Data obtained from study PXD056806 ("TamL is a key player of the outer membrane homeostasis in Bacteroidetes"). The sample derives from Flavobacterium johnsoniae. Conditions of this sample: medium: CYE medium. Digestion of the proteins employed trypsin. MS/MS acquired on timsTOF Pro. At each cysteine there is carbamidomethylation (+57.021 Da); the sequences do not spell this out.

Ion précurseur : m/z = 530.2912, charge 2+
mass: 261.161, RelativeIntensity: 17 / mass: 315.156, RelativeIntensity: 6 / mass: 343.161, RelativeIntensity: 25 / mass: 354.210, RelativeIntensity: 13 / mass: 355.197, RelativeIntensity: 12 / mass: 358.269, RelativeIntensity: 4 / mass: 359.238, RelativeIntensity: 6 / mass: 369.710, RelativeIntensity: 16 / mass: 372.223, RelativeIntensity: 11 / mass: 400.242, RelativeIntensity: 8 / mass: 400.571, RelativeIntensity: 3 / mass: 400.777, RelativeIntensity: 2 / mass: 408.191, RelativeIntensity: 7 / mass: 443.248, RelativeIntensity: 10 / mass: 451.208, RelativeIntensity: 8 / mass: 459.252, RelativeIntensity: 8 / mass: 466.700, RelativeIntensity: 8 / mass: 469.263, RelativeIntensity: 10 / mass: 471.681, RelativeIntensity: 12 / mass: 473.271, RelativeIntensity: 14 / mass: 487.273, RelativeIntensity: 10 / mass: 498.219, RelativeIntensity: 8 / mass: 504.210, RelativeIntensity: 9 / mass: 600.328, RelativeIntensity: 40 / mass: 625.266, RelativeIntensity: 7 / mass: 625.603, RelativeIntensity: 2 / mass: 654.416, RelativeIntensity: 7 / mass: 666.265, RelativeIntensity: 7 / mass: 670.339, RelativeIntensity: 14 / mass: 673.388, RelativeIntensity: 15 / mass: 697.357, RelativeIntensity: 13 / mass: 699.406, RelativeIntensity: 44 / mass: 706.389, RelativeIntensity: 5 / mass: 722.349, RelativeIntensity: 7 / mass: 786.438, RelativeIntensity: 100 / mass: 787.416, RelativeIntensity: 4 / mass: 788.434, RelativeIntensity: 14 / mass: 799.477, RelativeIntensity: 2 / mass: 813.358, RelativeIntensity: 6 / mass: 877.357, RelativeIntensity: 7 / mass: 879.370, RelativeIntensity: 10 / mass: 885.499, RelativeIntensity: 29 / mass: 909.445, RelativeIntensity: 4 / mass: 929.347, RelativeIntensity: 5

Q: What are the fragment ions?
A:
* 372.223 = y3
* 600.328 = y5
* 699.406 = y6
* 786.438 = y7
* 885.499 = y8
* 443.248 = y8++
* 354.210 = y3-H2O
* 355.197 = y3-NH3
* 343.161 = b4-H2O
* 670.339 = b7-H2O

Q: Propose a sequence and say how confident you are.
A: SSVSVDIQPK (prob. 99%)

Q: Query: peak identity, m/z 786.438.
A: The peak at m/z 786.438 belongs to y7, i.e. the last 7 residues (SVDIQPK), charge 1+.

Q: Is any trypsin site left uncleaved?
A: No site was missed.